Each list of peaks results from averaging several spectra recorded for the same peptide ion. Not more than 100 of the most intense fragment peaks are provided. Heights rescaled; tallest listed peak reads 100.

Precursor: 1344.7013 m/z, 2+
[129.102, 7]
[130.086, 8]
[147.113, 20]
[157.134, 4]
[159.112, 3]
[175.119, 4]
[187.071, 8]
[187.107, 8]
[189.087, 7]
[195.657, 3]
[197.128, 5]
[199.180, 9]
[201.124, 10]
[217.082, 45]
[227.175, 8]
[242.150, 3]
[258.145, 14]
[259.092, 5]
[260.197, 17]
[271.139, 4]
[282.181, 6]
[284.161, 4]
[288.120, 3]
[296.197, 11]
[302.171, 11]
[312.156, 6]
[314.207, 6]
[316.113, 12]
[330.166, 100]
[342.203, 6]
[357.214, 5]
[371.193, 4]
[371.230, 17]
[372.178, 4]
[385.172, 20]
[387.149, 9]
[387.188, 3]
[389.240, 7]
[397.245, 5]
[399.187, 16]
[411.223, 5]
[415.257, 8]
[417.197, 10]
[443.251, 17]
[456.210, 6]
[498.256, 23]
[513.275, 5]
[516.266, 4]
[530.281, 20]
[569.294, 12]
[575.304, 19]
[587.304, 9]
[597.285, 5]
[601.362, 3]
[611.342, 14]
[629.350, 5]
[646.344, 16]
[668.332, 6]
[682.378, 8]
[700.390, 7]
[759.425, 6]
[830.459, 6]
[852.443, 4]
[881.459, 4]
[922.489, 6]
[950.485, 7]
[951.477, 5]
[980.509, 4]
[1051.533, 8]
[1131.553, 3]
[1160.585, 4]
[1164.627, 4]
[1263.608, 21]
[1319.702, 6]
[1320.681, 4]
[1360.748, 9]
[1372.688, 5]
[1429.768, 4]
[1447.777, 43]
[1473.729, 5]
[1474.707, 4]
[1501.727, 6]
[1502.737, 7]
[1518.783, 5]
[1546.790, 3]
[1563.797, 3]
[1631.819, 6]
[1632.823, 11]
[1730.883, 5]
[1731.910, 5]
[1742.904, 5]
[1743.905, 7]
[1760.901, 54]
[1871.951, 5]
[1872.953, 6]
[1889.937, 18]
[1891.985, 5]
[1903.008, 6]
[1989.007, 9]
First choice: TDLISVAVEPTDSPVIAQALAGEEIK + a sodium ion in place of a proton (+21.982 Da) (site open) [99%]
Protein's organism: Escherichia coli
Ion assignments: b3 = 330.166 | y17 = 1760.901 | b2 = 217.082 | y14 = 1447.777 | y1 = 147.113 | b5 = 530.281 | y18 = 1889.937 | y2 = 260.197 | b4 = 443.251 | internal ISVA = 371.230 | internal DSPV = 399.187 | b6-18 = 611.342 | internal SVA = 258.145 | internal LIS-18 = 296.197 | a3 = 302.171 | internal IS = 201.124 | y19 = 1989.007 | internal LI-28 = 199.180 | y13 = 1360.748 | y1-17 = 130.086 | a4 = 415.257 | internal GE = 187.071 | b7-18 = 682.378 | internal LI = 227.175 | internal SV = 187.107 | y10 = 1051.533 | y1-18 = 129.102 | y17-18 13C = 1743.905 | b7 = 700.390 | a2 = 189.087 | y18-18 13C = 1872.953 | internal LIS = 314.207 | internal DLI = 342.203 | b3-18 = 312.156 | y17-18 = 1742.904 | b6 = 629.350 | internal PV = 197.128 | y18-18 = 1871.951 | y5 = 597.285 | y3 = 411.223 | internal SPVI = 397.245 | internal SVAV = 357.214 | y9 = 980.509 | y14-18 = 1429.768 | y8 = 852.443 | internal SPV = 284.161 | y11 = 1164.627 | internal AQA = 271.139 | internal LAGE = 371.193 | internal SV-28 = 159.112 | a6 = 601.362 | internal LAG = 242.150

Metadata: Source species: Escherichia coli. Fragmentation mode: HCD.